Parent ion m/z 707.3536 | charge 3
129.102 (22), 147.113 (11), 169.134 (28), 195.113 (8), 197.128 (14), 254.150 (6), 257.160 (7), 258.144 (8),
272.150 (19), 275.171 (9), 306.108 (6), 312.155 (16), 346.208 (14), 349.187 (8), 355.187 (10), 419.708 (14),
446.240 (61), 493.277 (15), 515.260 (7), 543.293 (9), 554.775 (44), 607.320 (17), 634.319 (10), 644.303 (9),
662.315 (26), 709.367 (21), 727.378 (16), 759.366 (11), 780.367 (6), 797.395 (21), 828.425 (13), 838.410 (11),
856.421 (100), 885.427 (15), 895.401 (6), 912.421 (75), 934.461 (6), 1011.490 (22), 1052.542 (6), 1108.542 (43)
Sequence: GVPPPPGPPSEPVDW[Trp->Kynurenin]NFAQK - good
Modified residues: oxidation to kynurenine on W15
Elemental formula: C98H142N24O29
Calculated mass: 2119.0375 Da
Precursor mass error: +0.7 ppm
Matched intensity: 64%
Measured neutral mass: 2119.039 Da
Peak annotations:
147.113: y1
275.171: y2
346.208: y3
493.277: y4
607.320: y5
797.395: y6
912.421: y7
1011.490: y8
1108.542: y9
554.775: y9²⁺
885.427: y16²⁺
254.150: b3
257.160: y2-H2O
258.144: y2-NH3
780.367: y6-NH3
895.401: y7-NH3
129.102: a2
169.134: internal-VP-CO
195.113: internal-PP
197.128: internal-VP
306.108: internal-DW[Trp->Kynurenin]
312.155: internal-PVD
349.187: internal-PPPG
446.240: internal-PPPPG
543.293: internal-PPPPGP

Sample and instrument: The analysed material came from Homo sapiens. Conditions of this sample: material: purified recombinant KIF1C-GFP; treatment: none (KIF1C alone); salt: 500 mM NaCl. The peptides come from proteins digested with trypsin. Instrument for these spectra: Orbitrap Fusion.